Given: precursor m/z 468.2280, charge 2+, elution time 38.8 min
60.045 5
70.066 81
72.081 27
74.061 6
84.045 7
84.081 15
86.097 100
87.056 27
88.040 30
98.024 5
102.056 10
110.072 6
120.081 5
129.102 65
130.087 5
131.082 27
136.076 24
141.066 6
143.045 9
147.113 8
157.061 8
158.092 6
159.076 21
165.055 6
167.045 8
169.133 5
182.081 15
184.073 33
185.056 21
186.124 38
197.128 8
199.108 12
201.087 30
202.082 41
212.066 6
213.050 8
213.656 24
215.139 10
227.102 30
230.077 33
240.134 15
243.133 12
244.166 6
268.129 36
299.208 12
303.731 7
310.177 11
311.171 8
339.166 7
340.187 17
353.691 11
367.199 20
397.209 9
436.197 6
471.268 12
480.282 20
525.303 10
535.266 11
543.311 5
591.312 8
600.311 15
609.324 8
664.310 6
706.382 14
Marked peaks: [(86.097, "imm. L/I"), (70.066, "imm. P"), (202.082, "a2"), (230.077, "b2"), (88.040, "imm. D"), (87.056, "a1"), (136.076, "imm. Y"), (480.282, "y4"), (367.199, "y3"), (340.187, "int. PEL"), (182.081, "y1"), (84.081, "imm. K-NH3"), (706.382, "y6"), (299.208, "int. LGK"), (353.691, "y6(2+)"), (310.177, "y2"), (525.303, "int. PELGK"), (102.056, "imm. E"), (397.209, "int. PELG"), (609.324, "y5"), (591.312, "y5-H2O"), (213.050, "b2-NH3"), (84.045, "imm. E-H2O"), (212.066, "b2-H2O")]
Top candidate: NDPELGKY (prob. 99%)
Modified residues: none
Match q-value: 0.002
Protein's organism: Fructobacillus tropaeoli

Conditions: organism=Fructobacillus tropaeoli. Sample conditions: strain: CRL 2034; material: cell-free extract; medium: MRSf; time: 24 h growth; extract: size-exclusion chromatography selenium peak fraction, trypsin digest. Enzyme: trypsin. Instrument: Q Exactive HF, HCD.